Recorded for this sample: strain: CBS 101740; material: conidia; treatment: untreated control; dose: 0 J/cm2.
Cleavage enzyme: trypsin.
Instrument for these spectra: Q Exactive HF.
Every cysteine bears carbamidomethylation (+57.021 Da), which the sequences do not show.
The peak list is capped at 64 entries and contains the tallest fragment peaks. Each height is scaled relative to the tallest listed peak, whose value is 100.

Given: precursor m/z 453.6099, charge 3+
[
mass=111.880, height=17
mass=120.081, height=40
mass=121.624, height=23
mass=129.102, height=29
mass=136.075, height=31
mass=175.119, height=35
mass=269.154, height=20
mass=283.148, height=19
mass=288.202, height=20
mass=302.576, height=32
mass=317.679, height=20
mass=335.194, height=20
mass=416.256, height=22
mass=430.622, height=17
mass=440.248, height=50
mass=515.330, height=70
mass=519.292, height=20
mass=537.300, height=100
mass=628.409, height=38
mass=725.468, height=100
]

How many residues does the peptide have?
It has 12 residues.

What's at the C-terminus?
Arginine, written R.

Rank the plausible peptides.
1. KPVDPPPIVQIR | 99%

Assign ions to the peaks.
175.119 y1+; 288.202 y2+; 416.256 y3+; 515.330 y4+; 628.409 y5+; 725.468 y6+; 440.248 b4+; 537.300 b5+; 269.154 b5++; 317.679 b6++; 519.292 b5-H2O+